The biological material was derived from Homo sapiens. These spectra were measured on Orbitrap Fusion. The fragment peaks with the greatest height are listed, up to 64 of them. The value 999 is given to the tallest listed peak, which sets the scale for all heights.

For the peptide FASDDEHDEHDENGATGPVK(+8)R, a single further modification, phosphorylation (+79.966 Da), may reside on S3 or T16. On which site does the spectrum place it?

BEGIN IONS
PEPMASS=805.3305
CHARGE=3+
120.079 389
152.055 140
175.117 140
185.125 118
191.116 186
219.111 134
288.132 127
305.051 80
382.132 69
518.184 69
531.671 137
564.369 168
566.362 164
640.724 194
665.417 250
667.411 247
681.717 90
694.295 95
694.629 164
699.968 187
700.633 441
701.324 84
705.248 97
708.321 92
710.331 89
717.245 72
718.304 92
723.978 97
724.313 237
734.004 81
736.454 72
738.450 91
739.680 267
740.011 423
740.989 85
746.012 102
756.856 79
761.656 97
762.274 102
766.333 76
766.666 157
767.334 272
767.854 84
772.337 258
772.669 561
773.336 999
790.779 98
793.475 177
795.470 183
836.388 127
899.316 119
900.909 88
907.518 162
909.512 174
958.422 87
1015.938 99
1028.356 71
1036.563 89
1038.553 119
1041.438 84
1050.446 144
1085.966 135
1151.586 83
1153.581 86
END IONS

S3 carries the modification: FAS(ph)DDEHDEHDENGATGPVK(+8)R. When tested against y6 at 665.417, y8 at 793.475 and y9 at 907.518, the placement at S3 holds and the placement at T16 does not.

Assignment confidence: 99%
Peak assignments:
| m/z | ion |
|---|---|
| 175.117 | y1 |
| 564.369 | y5 |
| 665.417 | y6 |
| 736.454 | y7 |
| 793.475 | y8 |
| 907.518 | y9 |
| 1036.563 | y10 |
| 1151.586 | y11 |
| 219.111 | b2 |
| 288.132 | b3-H3PO4 |
| 518.184 | b5-H3PO4 |
| 899.316 | b8-H3PO4 |
| 1028.356 | b9-H3PO4 |
| 640.724 | b11-H3PO4++ |
| 705.248 | b12-H3PO4++ |
| 762.274 | b13-H3PO4++ |
| 790.779 | b14-H3PO4++ |
| 191.116 | a2 |
| 772.669 | parent-H3PO4+++ |
| 382.132 | DEH internal |
| 120.079 | immonium F |